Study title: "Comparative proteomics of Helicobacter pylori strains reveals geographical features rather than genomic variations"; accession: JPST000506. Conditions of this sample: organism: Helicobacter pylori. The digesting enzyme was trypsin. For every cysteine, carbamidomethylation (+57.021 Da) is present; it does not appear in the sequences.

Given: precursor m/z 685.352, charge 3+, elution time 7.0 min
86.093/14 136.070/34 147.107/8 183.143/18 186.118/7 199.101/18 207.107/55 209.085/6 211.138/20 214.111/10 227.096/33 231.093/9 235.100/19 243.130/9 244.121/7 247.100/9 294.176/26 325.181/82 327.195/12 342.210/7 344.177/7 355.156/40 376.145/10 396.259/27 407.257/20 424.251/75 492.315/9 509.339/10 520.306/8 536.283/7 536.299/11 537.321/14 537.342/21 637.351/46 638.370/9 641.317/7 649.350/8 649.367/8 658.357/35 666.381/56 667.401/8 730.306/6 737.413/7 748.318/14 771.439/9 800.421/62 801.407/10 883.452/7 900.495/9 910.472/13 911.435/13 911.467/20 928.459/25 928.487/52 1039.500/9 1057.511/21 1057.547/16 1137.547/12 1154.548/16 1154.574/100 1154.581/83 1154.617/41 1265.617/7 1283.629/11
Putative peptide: AYPLNVLEPEQYTELFK
Confidence: almost certain
PTMs: none
Elemental formula: C97H144N20O29
Cleavages seen: 10 of 16
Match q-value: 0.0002
Peak assignments: 294.176 is y2; 536.299 is y4; 637.351 is y5; 800.421 is y6; 928.487 is y7; 1057.511 is y8; 1154.574 is y9; 1283.629 is y10; 910.472 is y15^2+; 658.357 is b6; 771.439 is b7; 900.495 is b8; 911.467 is y7-17; 1039.500 is y8-18; 1137.547 is y9-17; 1265.617 is y10-18; 641.317 is b6-17; 883.452 is b8-17; 537.342 is int PLNVL; 666.381 is int PLNVLE; 748.318 is int PEQYTE; 86.093 is Imm-L/I